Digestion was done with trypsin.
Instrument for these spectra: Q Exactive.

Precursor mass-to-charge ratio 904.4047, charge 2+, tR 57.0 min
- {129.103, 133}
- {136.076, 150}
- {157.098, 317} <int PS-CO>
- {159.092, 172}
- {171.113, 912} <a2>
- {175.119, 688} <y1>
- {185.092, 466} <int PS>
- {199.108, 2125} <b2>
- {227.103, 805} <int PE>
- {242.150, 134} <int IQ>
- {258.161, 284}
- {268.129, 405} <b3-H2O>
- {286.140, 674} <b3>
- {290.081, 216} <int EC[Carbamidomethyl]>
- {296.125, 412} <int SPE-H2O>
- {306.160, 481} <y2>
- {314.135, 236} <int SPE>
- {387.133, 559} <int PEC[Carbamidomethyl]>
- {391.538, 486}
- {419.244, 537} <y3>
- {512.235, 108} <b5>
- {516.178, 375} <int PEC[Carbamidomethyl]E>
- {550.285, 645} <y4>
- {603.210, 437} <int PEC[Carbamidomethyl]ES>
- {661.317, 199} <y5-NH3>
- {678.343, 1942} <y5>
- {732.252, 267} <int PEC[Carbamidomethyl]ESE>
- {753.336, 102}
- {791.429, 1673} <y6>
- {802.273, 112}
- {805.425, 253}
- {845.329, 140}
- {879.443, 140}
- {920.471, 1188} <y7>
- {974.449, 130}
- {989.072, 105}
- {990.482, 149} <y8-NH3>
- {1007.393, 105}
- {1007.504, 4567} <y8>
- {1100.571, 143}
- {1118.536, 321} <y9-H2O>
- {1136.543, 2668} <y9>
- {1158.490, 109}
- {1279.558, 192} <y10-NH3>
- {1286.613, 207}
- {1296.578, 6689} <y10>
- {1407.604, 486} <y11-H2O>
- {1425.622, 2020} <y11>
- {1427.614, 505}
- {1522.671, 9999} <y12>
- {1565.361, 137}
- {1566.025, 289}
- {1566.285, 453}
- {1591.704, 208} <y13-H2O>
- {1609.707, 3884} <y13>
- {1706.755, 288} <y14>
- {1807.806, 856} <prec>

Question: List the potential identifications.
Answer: TPSPEC[Carbamidomethyl]ESEIQMLMR
Reliability: 0.99

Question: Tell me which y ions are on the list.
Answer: y1, y2, y3, y4, y5, y6, y7, y8, y9, y10, y11, y12, y13 and y14.

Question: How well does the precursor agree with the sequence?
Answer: Computed m/z 904.4048, giving -0.1 ppm error.